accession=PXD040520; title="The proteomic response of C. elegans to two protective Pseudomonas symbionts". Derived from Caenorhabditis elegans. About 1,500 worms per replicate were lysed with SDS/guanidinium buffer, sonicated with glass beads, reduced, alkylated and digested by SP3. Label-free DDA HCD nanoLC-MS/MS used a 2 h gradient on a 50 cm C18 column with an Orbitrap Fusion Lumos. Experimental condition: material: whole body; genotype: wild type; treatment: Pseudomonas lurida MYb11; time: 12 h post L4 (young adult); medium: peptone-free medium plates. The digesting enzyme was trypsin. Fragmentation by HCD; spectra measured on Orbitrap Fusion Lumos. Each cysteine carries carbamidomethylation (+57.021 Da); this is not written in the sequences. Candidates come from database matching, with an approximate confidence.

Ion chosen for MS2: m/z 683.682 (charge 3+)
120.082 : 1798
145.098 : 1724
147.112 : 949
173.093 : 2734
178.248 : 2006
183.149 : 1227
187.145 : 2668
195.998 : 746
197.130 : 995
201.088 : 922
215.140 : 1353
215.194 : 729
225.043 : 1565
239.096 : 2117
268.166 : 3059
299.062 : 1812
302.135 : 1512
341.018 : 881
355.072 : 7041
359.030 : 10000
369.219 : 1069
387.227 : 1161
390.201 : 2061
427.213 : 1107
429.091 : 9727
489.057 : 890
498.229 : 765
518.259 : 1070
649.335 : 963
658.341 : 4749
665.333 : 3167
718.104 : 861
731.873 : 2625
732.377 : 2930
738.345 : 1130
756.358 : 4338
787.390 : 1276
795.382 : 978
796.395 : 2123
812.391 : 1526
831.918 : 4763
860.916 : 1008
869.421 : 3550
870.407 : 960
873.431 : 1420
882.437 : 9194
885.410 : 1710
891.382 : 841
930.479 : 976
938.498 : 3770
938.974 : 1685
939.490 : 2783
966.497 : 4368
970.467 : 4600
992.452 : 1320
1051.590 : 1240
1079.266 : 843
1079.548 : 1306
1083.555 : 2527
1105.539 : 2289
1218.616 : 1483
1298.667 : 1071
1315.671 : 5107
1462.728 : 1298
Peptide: no reliable match